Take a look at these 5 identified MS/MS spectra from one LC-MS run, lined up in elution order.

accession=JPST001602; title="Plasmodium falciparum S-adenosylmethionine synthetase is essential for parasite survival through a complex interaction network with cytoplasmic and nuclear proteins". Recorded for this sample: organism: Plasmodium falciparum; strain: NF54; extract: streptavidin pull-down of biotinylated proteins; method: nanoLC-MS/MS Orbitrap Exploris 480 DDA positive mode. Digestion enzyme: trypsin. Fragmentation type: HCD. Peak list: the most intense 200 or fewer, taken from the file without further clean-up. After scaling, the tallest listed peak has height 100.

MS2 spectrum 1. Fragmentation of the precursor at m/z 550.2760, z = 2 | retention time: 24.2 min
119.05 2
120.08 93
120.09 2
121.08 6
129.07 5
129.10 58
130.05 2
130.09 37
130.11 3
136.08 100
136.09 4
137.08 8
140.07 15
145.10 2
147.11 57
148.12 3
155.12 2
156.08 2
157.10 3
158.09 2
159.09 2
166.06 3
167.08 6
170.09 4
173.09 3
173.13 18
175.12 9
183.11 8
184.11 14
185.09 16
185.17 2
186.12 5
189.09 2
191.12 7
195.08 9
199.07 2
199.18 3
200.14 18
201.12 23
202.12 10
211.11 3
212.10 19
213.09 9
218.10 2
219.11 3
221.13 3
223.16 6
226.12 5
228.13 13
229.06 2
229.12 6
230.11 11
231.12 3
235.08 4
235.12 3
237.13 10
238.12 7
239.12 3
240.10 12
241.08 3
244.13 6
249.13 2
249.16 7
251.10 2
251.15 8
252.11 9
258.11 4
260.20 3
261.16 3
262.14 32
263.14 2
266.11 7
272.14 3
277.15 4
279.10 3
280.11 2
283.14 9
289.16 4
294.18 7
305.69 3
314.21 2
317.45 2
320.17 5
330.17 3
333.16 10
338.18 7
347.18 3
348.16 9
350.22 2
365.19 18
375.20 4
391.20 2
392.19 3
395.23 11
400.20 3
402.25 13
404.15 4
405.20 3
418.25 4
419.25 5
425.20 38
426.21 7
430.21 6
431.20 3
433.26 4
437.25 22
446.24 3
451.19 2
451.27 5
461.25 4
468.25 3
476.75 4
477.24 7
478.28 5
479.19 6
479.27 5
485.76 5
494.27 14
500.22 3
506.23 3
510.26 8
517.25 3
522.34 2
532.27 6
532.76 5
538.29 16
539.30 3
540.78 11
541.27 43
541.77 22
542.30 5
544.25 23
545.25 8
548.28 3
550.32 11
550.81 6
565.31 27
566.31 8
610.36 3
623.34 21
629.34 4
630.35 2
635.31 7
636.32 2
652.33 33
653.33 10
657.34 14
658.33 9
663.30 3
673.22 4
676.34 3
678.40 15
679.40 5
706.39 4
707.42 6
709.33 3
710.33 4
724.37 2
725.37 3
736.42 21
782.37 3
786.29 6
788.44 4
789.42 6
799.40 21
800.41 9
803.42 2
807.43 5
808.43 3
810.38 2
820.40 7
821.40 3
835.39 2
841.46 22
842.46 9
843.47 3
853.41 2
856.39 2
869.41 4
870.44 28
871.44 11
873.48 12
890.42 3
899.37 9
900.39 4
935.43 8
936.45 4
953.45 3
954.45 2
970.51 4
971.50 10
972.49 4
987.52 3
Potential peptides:
- QTAFNIYDK (confidence 0.99)
Matched intensity: 52% | Neutral mass: 1098.537 Da
Fragment assignments:
y1 147.11
y2 262.14
y3 425.20
y4 538.29
y5 652.33
y6 799.40
y6++ 400.20
y7 870.44
y8 971.50
b2 230.11
y1-H2O 129.10
y1-NH3 130.09
y2-H2O 244.13
y5-NH3 635.31
y6-NH3 782.37
y6-H2O++ 391.20
y7-NH3 853.41
y8-H2O++ 477.24
b2-H2O 212.10
b2-NH3 213.09
b3-H2O 283.14
b4-H2O 430.21
b4-NH3 431.20
b5-H2O 544.25
b6-H2O 657.34
b6-NH3 658.33
b7-H2O 820.40
b8-H2O 935.43
a2 202.12
precursor-H2O++ 541.27
int TA-CO 145.10
int TA 173.09
int AF-CO 191.12
int AF 219.11
int IY-CO 249.16
int YD-CO 251.10
int IY 277.15
int YD 279.10
int AFN 333.16
int FNI 375.20
int IYD 392.19
int AFNI 446.24
int NIYD 506.23
imm. F 120.08
imm. Y 136.08
imm. F isotope 121.08
y1-H2O isotope 130.11
imm. Y isotope 137.08
y1 isotope 148.12
b2 isotope 231.12
y3 isotope 426.21
y4 isotope 539.30
precursor-H2O++ isotope 541.77
y5-NH3 isotope 636.32
y5 isotope 653.33
y6 isotope 800.41
b7-H2O isotope 821.40
y7 isotope 871.44
y8 isotope 972.49
Likely co-fragmented peptide: INHIIDTFK (2+, m/z 550.81): b2 228.13, y2 294.18, b3 365.19, y3 395.23, b4 478.28, y4 510.26, y5 623.34, b6 706.39, y6 736.42, y7 873.48, y8 987.52

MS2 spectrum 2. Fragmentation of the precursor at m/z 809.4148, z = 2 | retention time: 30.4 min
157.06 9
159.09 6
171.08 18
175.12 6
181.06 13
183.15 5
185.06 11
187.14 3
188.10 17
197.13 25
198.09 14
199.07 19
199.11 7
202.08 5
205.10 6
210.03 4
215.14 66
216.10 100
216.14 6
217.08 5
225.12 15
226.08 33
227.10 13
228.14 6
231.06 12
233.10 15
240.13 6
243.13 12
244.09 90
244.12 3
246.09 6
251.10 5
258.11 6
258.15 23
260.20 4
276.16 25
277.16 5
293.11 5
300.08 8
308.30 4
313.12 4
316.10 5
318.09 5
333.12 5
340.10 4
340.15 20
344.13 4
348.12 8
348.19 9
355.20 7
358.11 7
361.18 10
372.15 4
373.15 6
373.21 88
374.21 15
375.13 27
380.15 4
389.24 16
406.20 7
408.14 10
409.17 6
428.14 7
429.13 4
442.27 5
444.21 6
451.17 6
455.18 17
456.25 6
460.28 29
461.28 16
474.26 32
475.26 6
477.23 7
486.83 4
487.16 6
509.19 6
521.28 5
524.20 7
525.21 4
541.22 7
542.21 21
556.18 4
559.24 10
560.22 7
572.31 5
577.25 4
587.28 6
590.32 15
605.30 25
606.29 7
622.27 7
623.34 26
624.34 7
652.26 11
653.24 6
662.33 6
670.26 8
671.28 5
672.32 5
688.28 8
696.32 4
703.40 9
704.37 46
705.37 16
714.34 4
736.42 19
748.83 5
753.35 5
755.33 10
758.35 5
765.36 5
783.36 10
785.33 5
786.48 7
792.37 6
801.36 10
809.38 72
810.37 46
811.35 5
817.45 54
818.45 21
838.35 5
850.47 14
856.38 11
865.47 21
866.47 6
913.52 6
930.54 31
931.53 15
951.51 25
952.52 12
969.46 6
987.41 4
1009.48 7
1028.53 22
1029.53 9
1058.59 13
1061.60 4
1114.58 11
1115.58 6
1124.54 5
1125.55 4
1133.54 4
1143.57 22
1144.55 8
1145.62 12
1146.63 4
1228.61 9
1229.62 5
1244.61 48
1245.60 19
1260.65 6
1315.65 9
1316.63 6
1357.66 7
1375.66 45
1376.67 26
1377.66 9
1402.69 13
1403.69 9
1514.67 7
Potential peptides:
- ELDDSQIIVMTPEK (confidence 0.90)
Matched intensity: 35% | Neutral mass: 1616.815 Da
Fragment assignments:
y2 276.16
y3 373.21
y4 474.26
y5 605.30
y6 704.37
y7 817.45
y8 930.54
y9 1058.59
y10 1145.62
y11 1260.65
y12 1375.66
b2 243.13
b5 560.22
b6 688.28
b7 801.36
b10 1144.55
y2-H2O 258.15
y3-H2O 355.20
y4-H2O 456.25
y5-H2O 587.28
y8-NH3 913.52
y9-NH3++ 521.28
y12-H2O 1357.66
b2-H2O 225.12
b3-H2O 340.15
b4-H2O 455.18
b5-H2O 542.21
b6-H2O 670.26
b7-H2O 783.36
a2 215.14
int DDS-H2O 300.08
int DDS 318.09
int SQII 442.27
int DSQI 444.21
y3 isotope 374.21
y4 isotope 475.26
y6 isotope 705.37
y8 isotope 931.53
y10 isotope 1146.63
y12 isotope 1376.67
y12 2nd isotope 1377.66
Likely co-fragmented peptide: NTSSNYTFLENSLK (2+, m/z 809.40): b2 216.10, y2 260.20, y5 590.32, y6 703.40, y7 850.47, y8 951.51, y9 1114.58, y11 1315.65, y12 1402.69

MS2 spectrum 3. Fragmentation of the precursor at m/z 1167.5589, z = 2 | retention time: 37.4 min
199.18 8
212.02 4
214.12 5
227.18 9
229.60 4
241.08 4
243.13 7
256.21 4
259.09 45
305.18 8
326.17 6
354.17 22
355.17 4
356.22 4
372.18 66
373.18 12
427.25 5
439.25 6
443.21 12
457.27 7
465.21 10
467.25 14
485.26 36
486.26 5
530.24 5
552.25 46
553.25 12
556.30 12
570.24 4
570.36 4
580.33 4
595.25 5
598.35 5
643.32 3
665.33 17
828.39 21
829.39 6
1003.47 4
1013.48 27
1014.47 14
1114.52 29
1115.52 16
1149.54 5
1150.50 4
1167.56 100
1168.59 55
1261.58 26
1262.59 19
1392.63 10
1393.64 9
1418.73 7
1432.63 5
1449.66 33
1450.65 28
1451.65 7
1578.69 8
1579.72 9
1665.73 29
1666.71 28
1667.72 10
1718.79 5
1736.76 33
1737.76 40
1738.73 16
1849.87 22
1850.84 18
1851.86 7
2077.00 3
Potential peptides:
- EELIIASEGMFTGQYISC(cam)GTK (confidence 0.99)
Matched intensity: 74% | Neutral mass: 2333.103 Da
Fragment assignments:
y3 305.18
y4 465.21
y5 552.25
y6 665.33
y7 828.39
y9 1013.48
y10 1114.52
y11 1261.58
y12 1392.63
y13 1449.66
y14 1578.69
y15 1665.73
y16 1736.76
y17 1849.87
b2 259.09
b3 372.18
b4 485.26
b5 598.35
y13-NH3 1432.63
b2-H2O 241.08
b3-H2O 354.17
b4-H2O 467.25
b5-H2O 580.33
a4 457.27
precursor++ 1167.56
int LI-CO 199.18
int LI 227.18
int EL 243.13
int ELI 356.22
b3-H2O isotope 355.17
b3 isotope 373.18
b4 isotope 486.26
y5 isotope 553.25
y7 isotope 829.39
y9 isotope 1014.47
y10 isotope 1115.52
y11 isotope 1262.59
y12 isotope 1393.64
y16 isotope 1737.76

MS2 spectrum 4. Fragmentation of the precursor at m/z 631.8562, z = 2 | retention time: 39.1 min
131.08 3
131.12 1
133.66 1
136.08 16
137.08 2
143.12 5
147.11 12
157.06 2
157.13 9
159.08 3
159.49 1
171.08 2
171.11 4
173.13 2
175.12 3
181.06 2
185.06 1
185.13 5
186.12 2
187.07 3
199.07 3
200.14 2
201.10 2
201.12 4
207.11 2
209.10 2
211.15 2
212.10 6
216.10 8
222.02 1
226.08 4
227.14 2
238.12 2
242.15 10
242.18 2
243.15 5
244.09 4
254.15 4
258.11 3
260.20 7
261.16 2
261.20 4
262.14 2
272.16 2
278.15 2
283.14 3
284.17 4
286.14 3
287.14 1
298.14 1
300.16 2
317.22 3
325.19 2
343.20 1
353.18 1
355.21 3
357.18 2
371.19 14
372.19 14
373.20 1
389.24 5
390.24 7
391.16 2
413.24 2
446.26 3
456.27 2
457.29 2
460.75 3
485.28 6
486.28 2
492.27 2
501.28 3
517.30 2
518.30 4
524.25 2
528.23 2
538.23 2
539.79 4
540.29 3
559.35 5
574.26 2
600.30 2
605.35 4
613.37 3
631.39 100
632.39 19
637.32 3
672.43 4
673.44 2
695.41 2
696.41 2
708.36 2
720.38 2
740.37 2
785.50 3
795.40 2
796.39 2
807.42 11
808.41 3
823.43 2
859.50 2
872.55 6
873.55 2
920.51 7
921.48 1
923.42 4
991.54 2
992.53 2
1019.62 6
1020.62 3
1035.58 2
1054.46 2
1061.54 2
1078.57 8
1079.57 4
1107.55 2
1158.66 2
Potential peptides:
- NEFSLLIEGIK (confidence 0.99)
Matched intensity: 13% | Neutral mass: 1261.698 Da
Fragment assignments:
y1 147.11
y2 260.20
y3 317.22
y4 446.26
y5 559.35
y6 672.43
y8 872.55
y9 1019.62
b2 244.09
b3 391.16
b2-H2O 226.08
a2 216.10
y8 isotope 873.55
y9 isotope 1020.62

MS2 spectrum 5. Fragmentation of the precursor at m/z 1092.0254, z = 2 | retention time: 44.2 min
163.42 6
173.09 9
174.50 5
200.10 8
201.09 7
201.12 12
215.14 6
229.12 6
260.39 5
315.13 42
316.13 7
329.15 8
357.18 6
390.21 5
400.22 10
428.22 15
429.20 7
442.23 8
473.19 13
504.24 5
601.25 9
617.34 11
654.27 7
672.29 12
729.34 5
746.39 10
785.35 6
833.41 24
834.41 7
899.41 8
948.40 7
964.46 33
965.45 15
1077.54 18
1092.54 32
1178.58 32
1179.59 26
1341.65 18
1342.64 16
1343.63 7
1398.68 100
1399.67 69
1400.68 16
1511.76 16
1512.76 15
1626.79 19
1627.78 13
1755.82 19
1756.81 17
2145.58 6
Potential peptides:
- AQDIEDIGYTIMSELNSQR (confidence 0.99)
Matched intensity: 67% | Neutral mass: 2182.036 Da
Fragment assignments:
y3 390.21
y4 504.24
y5 617.34
y6 746.39
y7 833.41
y8 964.46
y9 1077.54
y10 1178.58
y11 1341.65
y12 1398.68
y13 1511.76
y14 1626.79
y15 1755.82
b2 200.10
b3 315.13
b4 428.22
b6 672.29
b6-H2O 654.27
a4 400.22
int DI-CO 201.12
int TI 215.14
int DI 229.12
int QDI 357.18
b3 isotope 316.13
y7 isotope 834.41
y10 isotope 1179.59
y11 isotope 1342.64
y13 isotope 1512.76
y15 isotope 1756.81